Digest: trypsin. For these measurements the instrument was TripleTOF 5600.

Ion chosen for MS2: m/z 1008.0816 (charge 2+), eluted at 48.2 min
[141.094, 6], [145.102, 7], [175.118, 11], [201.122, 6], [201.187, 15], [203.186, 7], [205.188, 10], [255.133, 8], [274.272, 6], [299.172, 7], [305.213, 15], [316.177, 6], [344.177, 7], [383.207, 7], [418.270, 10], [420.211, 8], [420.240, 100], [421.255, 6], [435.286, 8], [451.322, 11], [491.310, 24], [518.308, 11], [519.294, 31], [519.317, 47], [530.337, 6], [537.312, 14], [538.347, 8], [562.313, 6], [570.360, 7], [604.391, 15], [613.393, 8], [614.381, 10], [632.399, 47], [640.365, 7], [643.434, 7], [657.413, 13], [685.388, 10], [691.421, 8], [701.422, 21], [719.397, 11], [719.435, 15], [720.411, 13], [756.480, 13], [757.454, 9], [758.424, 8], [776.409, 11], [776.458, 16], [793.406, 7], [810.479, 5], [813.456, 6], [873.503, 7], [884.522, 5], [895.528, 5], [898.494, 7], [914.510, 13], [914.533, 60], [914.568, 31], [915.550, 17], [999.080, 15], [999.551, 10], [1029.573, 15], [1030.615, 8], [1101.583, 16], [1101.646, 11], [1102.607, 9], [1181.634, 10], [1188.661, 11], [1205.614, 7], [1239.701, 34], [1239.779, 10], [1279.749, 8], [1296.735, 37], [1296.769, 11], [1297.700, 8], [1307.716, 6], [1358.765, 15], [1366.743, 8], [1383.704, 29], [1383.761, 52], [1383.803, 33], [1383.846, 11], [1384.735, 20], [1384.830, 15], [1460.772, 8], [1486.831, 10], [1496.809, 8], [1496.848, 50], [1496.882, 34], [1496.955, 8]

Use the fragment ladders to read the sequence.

For precursor m/z 1008.0816 and charge 2+: neutral mass 2014.149 Da.

The y series is read from the C-terminus and starts from water plus a proton (19.018):
y1 175.118: +156.100 = R
y? 657.413: +482.295 = an unresolved gap
y? 756.480: +99.067 = V
y? 914.533: +158.053 = a gap, perhaps A + S, or G + T
y? 1029.573: +115.040 = D
y? 1239.701: +210.128 = a gap, perhaps L/I + P
y? 1296.735: +57.034 = G
y? 1383.761: +87.026 = S
y? 1496.848: +113.087 = L/I
Beyond the last y ion, up to the whole peptide (MH+): 518.31 = a gap, perhaps D + V, after taking off the terminal +304.21

b ladder (N-terminus first), start = proton (1.007):
b1 420.240: +419.233 = D with the terminal +304.21
b2 519.317: +99.077 = V
b3 632.399: +113.082 = L/I
b4 719.435: +87.036 = S
b5 776.458: +57.023 = G
b6 873.503: +97.045 = P
b? 1188.661: +315.158 = an unresolved gap
b? 1358.765: +170.104 = a gap, perhaps A + V, or G + L/I
b? 1486.831: +128.066 = Q

Joining the ladders at b 873.503 and y 1029.573: 113.09 = L/I
Joining the ladders at b 1188.661 and y 914.533: 87.03 = S
Joining the ladders at b 1188.661 and y 756.480: 71.02 = A
Joining the ladders at b 1486.831 and y 175.118: 354.21 = an unresolved gap

Reading, N- to C-terminus: (itraq8)-DVLSGPLDSAVQ(354.21 Da)R (unresolved stretches are given as masses). Leu and Ile weigh the same, so both are written L.

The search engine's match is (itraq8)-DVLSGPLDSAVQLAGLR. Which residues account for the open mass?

- LAGL: calculated 354.227, observed 354.21
Peptide mass: 2014.137 Da (calculated).

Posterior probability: 99%
Ion assignments:
mz,ion
175.118,y1
657.413,y6
756.480,y7
914.533,y9
1029.573,y10
1239.701,y12
1296.735,y13
1383.761,y14
1496.848,y15
420.240,b1
519.317,b2
632.399,b3
719.435,b4
776.458,b5
873.503,b6
1188.661,b9
1358.765,b11
1486.831,b12
810.479,y8-NH3
640.365,y13-NH3^2
1366.743,y14-NH3
614.381,b3-H2O
701.422,b4-H2O
758.424,b5-H2O
491.310,a2
604.391,a3
999.080,parent-H2O^2
999.551,parent-NH3^2
299.172,int. AVQ
305.213,cleaved tag